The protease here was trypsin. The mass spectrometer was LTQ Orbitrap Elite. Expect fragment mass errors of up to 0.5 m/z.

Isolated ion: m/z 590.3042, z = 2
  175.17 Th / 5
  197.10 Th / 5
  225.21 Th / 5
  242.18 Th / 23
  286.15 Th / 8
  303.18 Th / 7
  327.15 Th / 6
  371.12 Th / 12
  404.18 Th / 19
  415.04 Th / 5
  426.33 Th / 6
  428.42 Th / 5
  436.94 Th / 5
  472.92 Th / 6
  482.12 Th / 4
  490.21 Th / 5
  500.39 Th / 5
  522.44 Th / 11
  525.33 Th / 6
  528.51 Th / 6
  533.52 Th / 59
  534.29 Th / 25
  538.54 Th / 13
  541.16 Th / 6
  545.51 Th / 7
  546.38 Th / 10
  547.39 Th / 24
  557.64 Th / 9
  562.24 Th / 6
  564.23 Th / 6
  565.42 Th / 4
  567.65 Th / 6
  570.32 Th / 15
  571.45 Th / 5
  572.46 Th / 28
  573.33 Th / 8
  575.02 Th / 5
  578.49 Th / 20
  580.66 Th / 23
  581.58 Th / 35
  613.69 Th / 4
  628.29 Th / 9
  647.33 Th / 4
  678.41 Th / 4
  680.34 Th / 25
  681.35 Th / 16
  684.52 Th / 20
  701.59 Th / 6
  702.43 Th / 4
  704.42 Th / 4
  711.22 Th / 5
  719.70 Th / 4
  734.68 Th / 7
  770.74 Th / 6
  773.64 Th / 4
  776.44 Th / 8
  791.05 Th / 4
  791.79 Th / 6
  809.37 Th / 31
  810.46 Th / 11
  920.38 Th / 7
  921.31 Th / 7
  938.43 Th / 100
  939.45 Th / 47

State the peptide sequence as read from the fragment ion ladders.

The precursor has m/z 590.3042 and charge 2+, which gives a neutral mass of 1178.594 Da.

y ladder, starting at 19.018 for water plus a proton, read from the C-terminus:
y1 175.17: +156.15 = R
y? 303.18: +128.01 = a gap (could be K/Q, or A + G, in either order)
y? 404.18: +101.00 = T
y? 680.34: +276.16 = a gap (could be E + F, or E + M(+15.99), or L/I + Y, in either order)
y? 809.37: +129.03 = E
y? 938.43: +129.06 = E
Mass difference, last y ion to MH+: 241.17 = a gap (could be K/Q + L/I, in either order)

The b ions, taken from the N-terminus, build up from a proton (1.007):
b2 242.18: +241.17 = a gap (could be K/Q + L/I, in either order)
b3 371.12: +128.94 = E
b4 500.39: +129.27 = E
b5 647.33: +146.94 = F
b6 776.44: +129.11 = E

From these steps alone: [241.17 Da]EEFET[128.01 Da]R.

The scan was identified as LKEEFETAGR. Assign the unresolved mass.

LK weighs 241.179, for the gap of 241.17.
AG weighs 128.059, for the gap of 128.01.
Total: 1178.593 Da calculated, 1178.594 Da from the precursor.

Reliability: very strong
Peak annotations:
175.17	y1
225.21	b2-17
242.18	b2
286.15	y3-17
303.18	y3
371.12	b3
404.18	y4
500.39	b4
581.58	prec-18(2+)
647.33	b5
680.34	y6
776.44	b6
809.37	y7
810.46	y7 isotope
921.31	y8-17
938.43	y8
939.45	y8 isotope